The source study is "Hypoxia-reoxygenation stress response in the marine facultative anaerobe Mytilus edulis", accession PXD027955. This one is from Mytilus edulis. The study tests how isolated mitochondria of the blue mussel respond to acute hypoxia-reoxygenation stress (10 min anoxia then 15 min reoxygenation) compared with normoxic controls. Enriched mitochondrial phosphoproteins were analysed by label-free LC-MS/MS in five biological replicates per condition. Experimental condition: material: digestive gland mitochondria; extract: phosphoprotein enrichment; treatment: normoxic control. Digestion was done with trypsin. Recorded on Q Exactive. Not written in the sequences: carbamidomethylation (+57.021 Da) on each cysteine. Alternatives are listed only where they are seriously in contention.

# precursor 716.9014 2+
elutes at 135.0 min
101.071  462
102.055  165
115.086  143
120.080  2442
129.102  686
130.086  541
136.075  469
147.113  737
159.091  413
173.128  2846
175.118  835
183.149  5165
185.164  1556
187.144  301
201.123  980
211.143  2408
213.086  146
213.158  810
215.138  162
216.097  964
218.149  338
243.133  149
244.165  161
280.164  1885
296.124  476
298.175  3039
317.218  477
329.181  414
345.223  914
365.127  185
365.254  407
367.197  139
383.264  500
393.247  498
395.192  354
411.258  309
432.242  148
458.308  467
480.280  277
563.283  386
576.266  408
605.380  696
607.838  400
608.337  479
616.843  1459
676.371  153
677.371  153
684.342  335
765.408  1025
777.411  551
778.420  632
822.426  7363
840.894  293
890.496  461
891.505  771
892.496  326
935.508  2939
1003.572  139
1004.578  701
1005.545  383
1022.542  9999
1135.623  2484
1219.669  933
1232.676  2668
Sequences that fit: {"SLPLSIGCFIGLR": "99%"}
Theoretical neutral mass: 1431.7908 Da
Intensity explained: 75%
Cleavages seen: 10 of 12
Protein match: OCIA domain-containing protein (MEDL_19225, A0A8S3R6L1)
Species: Mytilus edulis
Order not fixed by the main ion series: S1-L2, G11-L12
Peak labels: 1022.542 -> y9, 822.426 -> y7, 183.149 -> internal-LP-CO, 298.175 -> b3, 935.508 -> y8, 173.128 -> a2, 1232.676 -> y11, 1135.623 -> y10, 120.080 -> imm(F), 211.143 -> internal-LP, 280.164 -> b3-H2O, 616.843 -> y11²⁺, 765.408 -> y6, 201.123 -> b2, 345.223 -> y3, 175.118 -> y1, 605.380 -> y5, 383.264 -> a4, 393.247 -> b4-H2O, 608.337 -> y11-H2O²⁺ iso1, 458.308 -> y4, 607.838 -> y11-H2O²⁺, 411.258 -> b4, 480.280 -> b5-H2O, 365.127 -> internal-GCF